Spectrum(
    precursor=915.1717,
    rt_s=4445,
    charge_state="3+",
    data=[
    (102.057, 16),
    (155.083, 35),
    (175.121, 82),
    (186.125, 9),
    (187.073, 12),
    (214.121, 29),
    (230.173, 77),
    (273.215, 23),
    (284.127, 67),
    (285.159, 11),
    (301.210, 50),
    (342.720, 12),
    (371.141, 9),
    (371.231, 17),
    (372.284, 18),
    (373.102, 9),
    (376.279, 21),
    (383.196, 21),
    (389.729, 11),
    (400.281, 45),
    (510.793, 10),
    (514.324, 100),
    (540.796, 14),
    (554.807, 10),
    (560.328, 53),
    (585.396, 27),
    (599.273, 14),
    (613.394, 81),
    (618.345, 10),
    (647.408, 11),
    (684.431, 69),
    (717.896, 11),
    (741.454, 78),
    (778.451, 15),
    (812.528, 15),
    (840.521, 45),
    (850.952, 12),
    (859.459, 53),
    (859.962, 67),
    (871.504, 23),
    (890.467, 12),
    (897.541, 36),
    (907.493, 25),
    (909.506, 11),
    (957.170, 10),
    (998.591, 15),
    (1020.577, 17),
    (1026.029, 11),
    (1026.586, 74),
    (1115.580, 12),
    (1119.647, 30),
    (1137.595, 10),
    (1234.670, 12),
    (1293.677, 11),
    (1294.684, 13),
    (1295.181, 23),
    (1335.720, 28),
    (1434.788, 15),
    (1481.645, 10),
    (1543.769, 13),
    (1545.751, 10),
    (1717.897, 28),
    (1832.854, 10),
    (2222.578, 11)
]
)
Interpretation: (+229.16)-AVNVAGVGEPGEVTDVIEMK(+229.16)DR - 0.99
Mods: a TMT 6/10/11-plex tag on the N-terminus and a TMT 6/10/11-plex tag on K20
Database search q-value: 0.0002
Fragment annotation:
- imm(E), 102.057
- int. PG, 155.083
- y1+, 175.121
- int. VN-CO, 186.125
- int. GE, 187.073
- int. VN, 214.121
- whole tag, 230.173
- a1+, 273.215
- int. GEP, 284.127
- int. NVA, 285.159
- b1+, 301.210
- a2+, 372.284
- int. VGEP, 383.196
- y4++, 389.729
- b2+, 400.281
- y6++, 510.793
- b3+, 514.324
- y7++, 560.328
- a4+, 585.396
- int. PGEVTD, 599.273
- b4+, 613.394
- y3+, 647.408
- b5+, 684.431
- y10++, 717.896
- b6+, 741.454
- y4+, 778.451
- a7+, 812.528
- b7+, 840.521
- y13-NH3++, 850.952
- y13++, 859.459
- y13++ isotope, 859.962
- y5-NH3+, 890.467
- b8+, 897.541
- y5+, 907.493
- a9+, 998.591
- y6+, 1020.577
- b9+, 1026.586
- y19++, 1115.580
- y7+, 1119.647
- y8+, 1234.670
- y9+, 1335.720
- y10+, 1434.788
- y13+, 1717.897

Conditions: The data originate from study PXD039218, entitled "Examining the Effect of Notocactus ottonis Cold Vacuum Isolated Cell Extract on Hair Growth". Protease for the digest: trypsin. Instrument and fragmentation method: Q Exactive, HCD.